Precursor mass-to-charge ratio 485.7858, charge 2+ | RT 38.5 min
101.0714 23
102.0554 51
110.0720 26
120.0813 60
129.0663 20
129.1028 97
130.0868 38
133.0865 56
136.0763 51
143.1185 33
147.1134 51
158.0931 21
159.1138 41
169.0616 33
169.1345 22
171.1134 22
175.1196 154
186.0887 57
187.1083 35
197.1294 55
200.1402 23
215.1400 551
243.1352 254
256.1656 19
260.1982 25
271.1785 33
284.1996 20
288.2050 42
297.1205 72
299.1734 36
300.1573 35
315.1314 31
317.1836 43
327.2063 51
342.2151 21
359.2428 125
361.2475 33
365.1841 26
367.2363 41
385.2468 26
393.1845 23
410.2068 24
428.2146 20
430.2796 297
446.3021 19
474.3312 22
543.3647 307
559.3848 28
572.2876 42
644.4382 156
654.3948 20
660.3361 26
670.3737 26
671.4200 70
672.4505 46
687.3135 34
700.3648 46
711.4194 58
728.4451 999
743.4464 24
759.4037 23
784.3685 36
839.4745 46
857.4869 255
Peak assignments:
101.0714	imm Q
102.0554	imm E
158.0931	y1-NH3
175.1196	y1
186.0887	int(GQ)
215.1400	a2
243.1352	b2
256.1656	int(LAA)
271.1785	y2-NH3
288.2050	y2
297.1205	int(EGQ-H2O)
299.1734	int(GQL)
300.1573	b3
315.1314	int(EGQ)
342.2151	y3-NH3
359.2428	y3
410.2068	b4-H2O
428.2146	b4
430.2796	y4
543.3647	y5
654.3948	y6-NH3
671.4200	y6
711.4194	y7-NH3
728.4451	y7
839.4745	y8-H2O
857.4869	y8
Proposed sequence: LEGQLAALR
Estimated probability: 99%
Elemental formula: C42H75N13O13 | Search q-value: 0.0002 | Precursor neutral mass: 969.557 Da

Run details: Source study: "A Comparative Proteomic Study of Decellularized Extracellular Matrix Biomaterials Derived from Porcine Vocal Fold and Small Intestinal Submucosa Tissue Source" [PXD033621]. The sample was obtained from Sus scrofa. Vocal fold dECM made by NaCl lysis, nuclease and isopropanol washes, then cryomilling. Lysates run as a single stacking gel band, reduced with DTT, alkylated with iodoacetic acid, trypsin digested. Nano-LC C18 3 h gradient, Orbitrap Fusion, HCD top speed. Conditions of this sample: material: vocal fold; treatment: decellularized. Digested with trypsin. These spectra were measured on Orbitrap Fusion.